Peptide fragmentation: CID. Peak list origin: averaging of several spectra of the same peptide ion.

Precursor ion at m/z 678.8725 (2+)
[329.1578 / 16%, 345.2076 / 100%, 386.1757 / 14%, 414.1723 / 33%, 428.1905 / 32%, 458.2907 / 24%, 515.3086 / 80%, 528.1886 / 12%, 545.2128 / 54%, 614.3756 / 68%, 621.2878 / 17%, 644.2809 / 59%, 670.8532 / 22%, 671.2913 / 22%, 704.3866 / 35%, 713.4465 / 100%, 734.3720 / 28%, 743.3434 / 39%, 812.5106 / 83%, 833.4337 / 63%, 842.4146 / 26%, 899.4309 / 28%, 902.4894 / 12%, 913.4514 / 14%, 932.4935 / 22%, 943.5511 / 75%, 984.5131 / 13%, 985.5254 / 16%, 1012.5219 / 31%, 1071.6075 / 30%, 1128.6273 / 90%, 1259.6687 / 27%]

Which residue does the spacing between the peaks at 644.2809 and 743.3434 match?
The distance between the peaks is 99.0625, which fits the residue mass of valine (V), 99.0684.

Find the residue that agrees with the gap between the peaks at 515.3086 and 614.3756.
Difference 99.0670, in line with valine (V) (residue mass 99.0684).

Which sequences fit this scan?
PMGQMVVVGLPTK (99%)

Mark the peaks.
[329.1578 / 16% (unknown), 345.2076 / 100% (y3), 386.1757 / 14% (a4), 414.1723 / 33% (b4), 428.1905 / 32% (unknown), 458.2907 / 24% (y4), 515.3086 / 80% (y5), 528.1886 / 12% (b5-NH3), 545.2128 / 54% (b5), 614.3756 / 68% (y6), 621.2878 / 17% (unknown), 644.2809 / 59% (b6), 670.8532 / 22% (unknown), 671.2913 / 22% (unknown), 704.3866 / 35% (unknown), 713.4465 / 100% (y7), 734.3720 / 28% (unknown), 743.3434 / 39% (b7), 812.5106 / 83% (y8), 833.4337 / 63% (unknown), 842.4146 / 26% (b8), 899.4309 / 28% (b9), 902.4894 / 12% (unknown), 913.4514 / 14% (unknown), 932.4935 / 22% (unknown), 943.5511 / 75% (y9), 984.5131 / 13% (a10), 985.5254 / 16% (a10 13C), 1012.5219 / 31% (b10), 1071.6075 / 30% (y10), 1128.6273 / 90% (y11), 1259.6687 / 27% (y12)]

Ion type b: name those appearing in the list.
b4, b5, b6, b7, b8, b9 and b10.

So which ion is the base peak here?
The ion y7 accounts for m/z 713.4465: the last 7 residues (VVGLPTK), charge 1+.

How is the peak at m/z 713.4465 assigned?
Peak m/z 713.4465 -> y7: the last 7 residues (VVGLPTK), charge 1+.